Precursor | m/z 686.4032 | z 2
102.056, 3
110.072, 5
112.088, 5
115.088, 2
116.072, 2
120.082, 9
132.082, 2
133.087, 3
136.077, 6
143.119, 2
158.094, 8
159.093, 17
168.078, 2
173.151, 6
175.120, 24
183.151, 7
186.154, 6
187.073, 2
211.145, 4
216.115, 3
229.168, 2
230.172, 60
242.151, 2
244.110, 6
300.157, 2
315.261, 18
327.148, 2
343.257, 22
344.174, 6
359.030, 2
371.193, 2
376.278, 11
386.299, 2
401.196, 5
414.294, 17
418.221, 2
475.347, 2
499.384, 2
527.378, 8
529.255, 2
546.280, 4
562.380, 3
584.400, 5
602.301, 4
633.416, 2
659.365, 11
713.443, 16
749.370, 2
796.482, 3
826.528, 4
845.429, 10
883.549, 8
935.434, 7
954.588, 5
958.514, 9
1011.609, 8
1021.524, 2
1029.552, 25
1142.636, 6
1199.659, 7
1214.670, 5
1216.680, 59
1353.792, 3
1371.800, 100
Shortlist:
1. [+229.1629]-IALGELGAGWR 55%
2. [+229.1629]-LALGELGAGWR 40%
I/L variants: identical fragment masses.
Neutral mass: 1370.792 Da
Explained peaks, assuming the first: 1371.800 is precursor, 230.172 is cleaved tag, 1029.552 is y10, 175.120 is y1, 343.257 is b1, 315.261 is a1, 159.093 is Imm-W, 414.294 is b2, 713.443 is b5, 659.365 is y6, 845.429 is y8, 958.514 is y9, 527.378 is b3, 883.549 is b7, 158.094 is y1-NH3, 1011.609 is b9, 344.174 is y2-NH3, 954.588 is b8, 584.400 is b4, 401.196 is y3-NH3, 112.088 is Imm-R-NH3, 826.528 is b6, 546.280 is y5, 102.056 is Imm-E, 300.157 is internal-LGE, 499.384 is a3, 529.255 is y5-NH3, 386.299 is a2, 242.151 is internal-ALG, 418.221 is y3, 371.193 is internal-ALGE

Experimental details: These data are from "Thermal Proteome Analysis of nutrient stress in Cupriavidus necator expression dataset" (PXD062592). Sample source (organism): Cupriavidus necator H16. Sample details: strain: H16; material: cells. Digestion protease: trypsin. Measurements were performed with Q Exactive as the instrument. Charge deconvolution was applied to those fragments whose charge was readable.